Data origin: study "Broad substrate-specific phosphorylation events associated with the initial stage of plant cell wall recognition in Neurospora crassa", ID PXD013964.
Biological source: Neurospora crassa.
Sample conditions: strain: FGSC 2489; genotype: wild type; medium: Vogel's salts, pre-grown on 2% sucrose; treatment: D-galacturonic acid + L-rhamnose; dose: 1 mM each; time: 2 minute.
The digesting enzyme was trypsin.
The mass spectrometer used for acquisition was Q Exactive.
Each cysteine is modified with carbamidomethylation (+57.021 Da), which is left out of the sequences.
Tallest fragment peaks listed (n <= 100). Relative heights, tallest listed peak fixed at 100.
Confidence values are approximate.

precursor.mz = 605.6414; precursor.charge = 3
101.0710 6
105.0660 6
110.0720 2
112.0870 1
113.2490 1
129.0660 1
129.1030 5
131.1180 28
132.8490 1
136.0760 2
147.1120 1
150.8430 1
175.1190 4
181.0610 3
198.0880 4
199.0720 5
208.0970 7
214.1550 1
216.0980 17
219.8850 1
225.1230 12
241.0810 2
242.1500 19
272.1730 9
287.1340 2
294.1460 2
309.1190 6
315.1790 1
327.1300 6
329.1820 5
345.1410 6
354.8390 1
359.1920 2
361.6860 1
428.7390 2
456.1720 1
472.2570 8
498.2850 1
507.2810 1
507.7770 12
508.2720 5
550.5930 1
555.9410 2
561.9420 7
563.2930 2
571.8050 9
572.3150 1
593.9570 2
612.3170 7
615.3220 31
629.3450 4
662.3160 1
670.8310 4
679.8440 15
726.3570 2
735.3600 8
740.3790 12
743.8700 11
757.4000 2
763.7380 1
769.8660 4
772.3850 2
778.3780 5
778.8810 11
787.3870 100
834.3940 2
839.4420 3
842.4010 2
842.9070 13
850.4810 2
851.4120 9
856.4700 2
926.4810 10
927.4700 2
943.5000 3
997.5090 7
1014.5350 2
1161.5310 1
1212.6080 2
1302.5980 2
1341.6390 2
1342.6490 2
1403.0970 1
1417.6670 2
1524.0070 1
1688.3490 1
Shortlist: {"IQSQESQASVQGGSRPR": 0.99}
Modifications: none
Calculated monoisotopic mass: 1813.9031 Da
Mass error: -0.4 ppm
Share of listed intensity explained: 76%
Backbone bonds with an ion: 14 of 16
From protein: Uncharacterized protein (NCU09462, Q7SC17)
Residues: 136-152
Protein's organism: Neurospora crassa
Ion assignments:
m/z 101.0710: imm(Q)
m/z 112.0870: imm(R-NH3)
m/z 175.1190: y(1)
m/z 198.0880: QS-H2O internal
m/z 214.1550: a(2)
m/z 216.0980: QS internal
m/z 225.1230: b(2)-NH3
m/z 242.1500: b(2)
m/z 272.1730: y(2)
m/z 287.1340: SQA internal
m/z 315.1790: y(6)²⁺
m/z 327.1300: SQE-H2O internal
m/z 329.1820: b(3)
m/z 345.1410: SQE internal
m/z 428.7390: y(8)²⁺
m/z 472.2570: y(9)²⁺
m/z 498.2850: y(4)-NH3
m/z 507.7770: y(10)²⁺
m/z 563.2930: y(11)-NH3²⁺
m/z 571.8050: y(11)²⁺
m/z 572.3150: y(5)
m/z 612.3170: y(6)-NH3
m/z 615.3220: y(12)²⁺
m/z 629.3450: y(6)
m/z 670.8310: y(13)-H2O²⁺
m/z 679.8440: y(13)²⁺
m/z 735.3600: y(14)-NH3²⁺
m/z 740.3790: y(7)-NH3
m/z 743.8700: y(14)²⁺
m/z 757.4000: y(7)
m/z 772.3850: b(15)²⁺
m/z 778.3780: y(15)-H2O²⁺
m/z 778.8810: y(15)-NH3²⁺
m/z 787.3870: y(15)²⁺
m/z 839.4420: y(8)-NH3
m/z 842.4010: y(16)-H2O²⁺
m/z 842.9070: y(16)-NH3²⁺
m/z 851.4120: y(16)²⁺
m/z 856.4700: y(8)
m/z 926.4810: y(9)-NH3
m/z 943.5000: y(9)
m/z 997.5090: y(10)-NH3
m/z 1014.5350: y(10)
m/z 1212.6080: y(12)-NH3
m/z 1341.6390: y(13)-NH3
m/z 1342.6490: y(13)-NH3 iso1